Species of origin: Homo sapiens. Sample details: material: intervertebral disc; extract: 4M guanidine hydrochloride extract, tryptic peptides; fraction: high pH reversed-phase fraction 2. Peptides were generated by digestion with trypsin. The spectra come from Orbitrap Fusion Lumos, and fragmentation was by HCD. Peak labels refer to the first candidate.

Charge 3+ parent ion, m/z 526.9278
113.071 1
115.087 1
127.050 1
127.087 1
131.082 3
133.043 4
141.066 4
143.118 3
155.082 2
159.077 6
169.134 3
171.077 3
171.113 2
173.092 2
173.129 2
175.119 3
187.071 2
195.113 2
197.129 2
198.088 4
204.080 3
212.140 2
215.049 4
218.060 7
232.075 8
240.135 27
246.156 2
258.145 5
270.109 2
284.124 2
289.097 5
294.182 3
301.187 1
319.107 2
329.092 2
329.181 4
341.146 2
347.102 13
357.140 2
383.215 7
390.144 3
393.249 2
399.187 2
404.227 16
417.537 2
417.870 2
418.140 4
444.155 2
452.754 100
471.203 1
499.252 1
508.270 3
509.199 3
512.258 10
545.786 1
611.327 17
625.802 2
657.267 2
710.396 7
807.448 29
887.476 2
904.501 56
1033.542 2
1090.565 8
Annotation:
- 175.119: y1
- 246.156: y2
- 383.215: y3
- 512.258: y4
- 611.327: y5
- 710.396: y6
- 807.448: y7
- 404.227: y7++
- 904.501: y8
- 452.754: y8++
- 1033.542: y9
- 1090.565: y10
- 545.786: y10++
- 625.802: y11++
- 159.077: b2
- 258.145: b3
- 329.181: b4
- 887.476: y8-NH3
- 508.270: y9-H2O++
- 141.066: b2-H2O
- 240.135: b3-H2O
- 471.203: b5-H2O
- 657.267: b7-H2O
- 131.082: a2
- 301.187: a4
- 143.118: VA-CO internal
- 169.134: PV-CO internal
- 171.113: VA internal
- 187.071: GE internal
- 195.113: PP internal
- 197.129: PV internal
- 204.080: AC(cam)-CO internal
- 218.060: C(cam)G internal
- 232.075: AC(cam) internal
- 284.124: GEP internal
- 289.097: AC(cam)G internal
- 294.182: PPV internal
- 329.092: C(cam)GE-H2O internal
- 347.102: C(cam)GE internal
- 393.249: PPVV internal
- 418.140: AC(cam)GE internal
- 444.155: C(cam)GEP internal
- 133.043: Imm-C(cam)
Best candidate: GTVAC(cam)GEPPVVEHAR, almost certain
Mods: carbamidomethylation on C5 | Calculated monoisotopic mass: 1577.7620 Da | Mass error: -0.3 ppm | Share of listed intensity explained: 90% | From protein: Aggrecan core protein (ACAN, P16112) | Protein positions: 2443-2457 | Precursor neutral mass: 1577.762 Da